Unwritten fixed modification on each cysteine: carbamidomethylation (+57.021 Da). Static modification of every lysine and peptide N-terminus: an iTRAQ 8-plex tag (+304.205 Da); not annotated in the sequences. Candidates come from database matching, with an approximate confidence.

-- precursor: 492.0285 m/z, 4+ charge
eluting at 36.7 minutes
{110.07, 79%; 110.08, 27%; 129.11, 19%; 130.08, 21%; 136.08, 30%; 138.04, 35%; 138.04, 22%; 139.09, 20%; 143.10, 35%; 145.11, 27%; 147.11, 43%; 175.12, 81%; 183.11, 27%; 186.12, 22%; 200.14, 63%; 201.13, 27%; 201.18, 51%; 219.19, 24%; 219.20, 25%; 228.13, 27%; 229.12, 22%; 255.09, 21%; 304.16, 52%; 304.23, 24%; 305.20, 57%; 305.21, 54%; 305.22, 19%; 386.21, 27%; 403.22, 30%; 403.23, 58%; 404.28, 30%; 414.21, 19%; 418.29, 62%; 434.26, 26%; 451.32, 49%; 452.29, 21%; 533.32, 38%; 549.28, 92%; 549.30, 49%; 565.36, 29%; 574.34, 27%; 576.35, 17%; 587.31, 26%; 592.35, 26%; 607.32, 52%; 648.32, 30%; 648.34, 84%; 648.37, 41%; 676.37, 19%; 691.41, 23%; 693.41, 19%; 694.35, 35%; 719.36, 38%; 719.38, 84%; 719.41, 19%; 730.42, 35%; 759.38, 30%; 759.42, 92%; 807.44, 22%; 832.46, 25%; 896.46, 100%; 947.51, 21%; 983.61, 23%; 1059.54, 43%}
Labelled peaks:
  451.32 y1 +K
  565.36 y2 +N
  693.41 y3 +Q
  418.29 b1 +L
  533.32 b2 +D
  648.34 b3 +D
  719.38 b4 +A
  832.46 b5 +I
  676.37 y3-NH3
  305.21 tag ion
Proposed peptide: LDDAINIVNQNK (confidence 0.99)
Formula: C71[13C]14H145N23[15N]2O27
Monoisotopic mass: 1964.1152 Da
Matched intensity: 19%

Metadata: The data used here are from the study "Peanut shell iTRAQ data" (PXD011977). This sample is of Arachis hypogaea origin. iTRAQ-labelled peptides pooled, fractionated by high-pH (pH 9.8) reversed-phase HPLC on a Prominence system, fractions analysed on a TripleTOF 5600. Sample details: run type: fraction series; material: shell; extract: high-pH reversed-phase peptide fraction; itraq channels: mixed treatment conditions. The enzyme used for digestion was trypsin. Recorded on TripleTOF 5600.